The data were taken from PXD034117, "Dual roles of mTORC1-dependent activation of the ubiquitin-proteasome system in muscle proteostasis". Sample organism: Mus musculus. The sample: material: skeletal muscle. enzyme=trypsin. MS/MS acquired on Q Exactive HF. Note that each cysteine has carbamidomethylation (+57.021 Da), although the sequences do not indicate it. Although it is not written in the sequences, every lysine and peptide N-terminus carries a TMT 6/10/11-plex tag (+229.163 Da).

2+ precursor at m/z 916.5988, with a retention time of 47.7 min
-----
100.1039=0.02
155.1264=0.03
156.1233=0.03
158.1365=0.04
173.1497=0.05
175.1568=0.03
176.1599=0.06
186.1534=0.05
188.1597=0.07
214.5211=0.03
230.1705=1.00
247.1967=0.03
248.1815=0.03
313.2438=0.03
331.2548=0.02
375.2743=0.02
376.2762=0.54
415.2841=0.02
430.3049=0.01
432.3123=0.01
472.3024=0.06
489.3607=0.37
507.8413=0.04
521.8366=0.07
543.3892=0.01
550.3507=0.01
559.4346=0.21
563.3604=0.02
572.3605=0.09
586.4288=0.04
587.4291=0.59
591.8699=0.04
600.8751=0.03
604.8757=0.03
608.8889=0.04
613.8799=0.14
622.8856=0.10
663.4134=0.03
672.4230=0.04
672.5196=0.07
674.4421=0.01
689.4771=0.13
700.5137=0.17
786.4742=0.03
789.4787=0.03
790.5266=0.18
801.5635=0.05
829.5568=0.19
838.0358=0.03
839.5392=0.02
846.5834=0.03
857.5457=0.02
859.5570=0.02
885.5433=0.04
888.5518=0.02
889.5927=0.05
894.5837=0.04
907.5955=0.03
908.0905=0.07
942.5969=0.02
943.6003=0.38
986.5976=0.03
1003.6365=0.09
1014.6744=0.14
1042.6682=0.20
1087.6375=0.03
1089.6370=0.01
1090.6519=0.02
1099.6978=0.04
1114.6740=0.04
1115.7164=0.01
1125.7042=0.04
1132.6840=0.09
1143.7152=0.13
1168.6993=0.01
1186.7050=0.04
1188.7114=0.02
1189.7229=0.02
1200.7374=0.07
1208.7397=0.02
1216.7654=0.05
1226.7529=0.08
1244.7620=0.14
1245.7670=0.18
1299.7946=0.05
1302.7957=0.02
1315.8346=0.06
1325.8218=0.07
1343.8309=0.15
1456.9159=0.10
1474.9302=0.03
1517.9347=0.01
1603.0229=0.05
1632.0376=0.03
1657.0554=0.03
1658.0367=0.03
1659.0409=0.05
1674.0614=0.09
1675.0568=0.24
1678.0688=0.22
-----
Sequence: KIENVTTVLK
Confidence: secure
Other possibilities: -
Modified residues: only the fixed ones
Calculated monoisotopic mass: 1831.1751 Da
Explained intensity: 72%
Bond coverage: 9 of 9
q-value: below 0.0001
Neutral mass: 1831.183 Da
Fragment annotation:
230.1705: whole tag
376.2762: y1+
489.3607: y2+
521.8366: b5++
559.4346: a1+
563.3604: b6-H2O++
572.3605: b6++
587.4291: b1+
613.8799: b7-H2O++
622.8856: b7++
663.4134: b8-H2O++
672.4230: b8++
672.5196: a2+
689.4771: y4+
700.5137: b2+
790.5266: y5+
801.5635: a3+
829.5568: b3+
889.5927: y6+
907.5955: p-H2O++
908.0905: p-NH3++
943.6003: b4+
1003.6365: y7+
1014.6744: a5+
1042.6682: b5+
1114.6740: y8-H2O+
1115.7164: a6+
1125.7042: b6-H2O+
1132.6840: y8+
1143.7152: b6+
1216.7654: a7+
1226.7529: b7-H2O+
1244.7620: b7+
1245.7670: y9+
1315.8346: a8+
1325.8218: b8-H2O+
1343.8309: b8+
1456.9159: b9+